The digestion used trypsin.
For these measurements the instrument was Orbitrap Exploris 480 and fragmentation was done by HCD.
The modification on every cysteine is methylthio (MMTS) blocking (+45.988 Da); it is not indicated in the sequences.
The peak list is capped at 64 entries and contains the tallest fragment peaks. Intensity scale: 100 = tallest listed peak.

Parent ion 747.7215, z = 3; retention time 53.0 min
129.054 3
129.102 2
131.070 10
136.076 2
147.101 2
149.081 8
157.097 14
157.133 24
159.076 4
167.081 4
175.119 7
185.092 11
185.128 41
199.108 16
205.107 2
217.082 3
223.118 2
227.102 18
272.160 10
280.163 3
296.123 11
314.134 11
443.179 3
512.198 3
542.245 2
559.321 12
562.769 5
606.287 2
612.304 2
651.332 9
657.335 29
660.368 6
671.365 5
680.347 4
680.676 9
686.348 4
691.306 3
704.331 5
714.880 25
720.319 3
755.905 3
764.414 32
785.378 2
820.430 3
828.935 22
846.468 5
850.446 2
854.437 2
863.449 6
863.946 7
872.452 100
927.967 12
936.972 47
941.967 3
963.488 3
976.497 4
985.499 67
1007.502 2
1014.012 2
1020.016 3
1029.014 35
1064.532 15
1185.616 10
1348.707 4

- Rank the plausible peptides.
  LASPESEVSRPNQVSTPVSTR - secure, 99%

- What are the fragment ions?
  175.119 (y1+ +R); 559.321 (y5+); 280.163 (y5++); 660.368 (y6+ +T); 846.468 (y8+ +VS); 1185.616 (y11+ +PNQ); 671.365 (y12++ +R); 714.880 (y13++ +S); 764.414 (y14++ +V); 828.935 (y15++ +E); 872.452 (y16++ +S); 936.972 (y17++ +E); 985.499 (y18++ +P); 657.335 (y18+++); 1029.014 (y19++ +S); 686.348 (y19+++); 1064.532 (y20++ +A); 185.128 (b2+ +LA); 272.160 (b3+ +S); 755.905 (y14-NH3++); 863.449 (y16-H2O++); 863.946 (y16-NH3++); 927.967 (y17-H2O++); 976.497 (y18-H2O++); 1020.016 (y19-H2O++); 157.133 (a2+); 157.097 (int. SP-CO); 159.076 (int. AS); 167.081 (int. SP-H2O); 185.092 (int. SP); 199.108 (int. TP); 217.082 (int. ES); 227.102 (int. PE); 296.123 (int. SPE-H2O); 314.134 (int. SPE); 443.179 (int. PESE); 542.245 (int. PESEV)